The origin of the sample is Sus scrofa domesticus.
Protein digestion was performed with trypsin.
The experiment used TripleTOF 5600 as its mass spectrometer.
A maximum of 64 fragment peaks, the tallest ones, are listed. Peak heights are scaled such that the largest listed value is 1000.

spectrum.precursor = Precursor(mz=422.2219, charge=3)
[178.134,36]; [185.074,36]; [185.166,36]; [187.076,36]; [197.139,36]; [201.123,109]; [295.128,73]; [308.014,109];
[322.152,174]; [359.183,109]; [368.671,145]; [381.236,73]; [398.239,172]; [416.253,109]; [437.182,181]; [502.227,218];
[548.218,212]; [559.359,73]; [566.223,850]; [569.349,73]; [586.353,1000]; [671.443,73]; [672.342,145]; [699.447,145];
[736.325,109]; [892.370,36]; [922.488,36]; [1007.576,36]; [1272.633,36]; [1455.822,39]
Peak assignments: y2 +M(ox)R at 322.152, y3 +D at 437.182, y4 +E at 566.223, y6 +GI at 736.325, y6^2 at 368.671, b4 at 416.253, b6 +IG at 586.353, b7 +I at 699.447, y4-CH4SO at 502.227, y4-H2O at 548.218, b4-H2O at 398.239, a7 at 671.443, internal-TV at 201.123
Hits:
1. KTVSIGIEDM(ox)R | 0.99
Molecular formula: C52H93N15O19S
Calculated mass: 1263.6493 Da
Precursor error: -4.3 ppm
Intensity explained: 77%
Cleavages seen: 6 of 10
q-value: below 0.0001
Precursor neutral mass: 1263.644 Da
Residues whose order the peaks leave open: K1-S4, M10-R11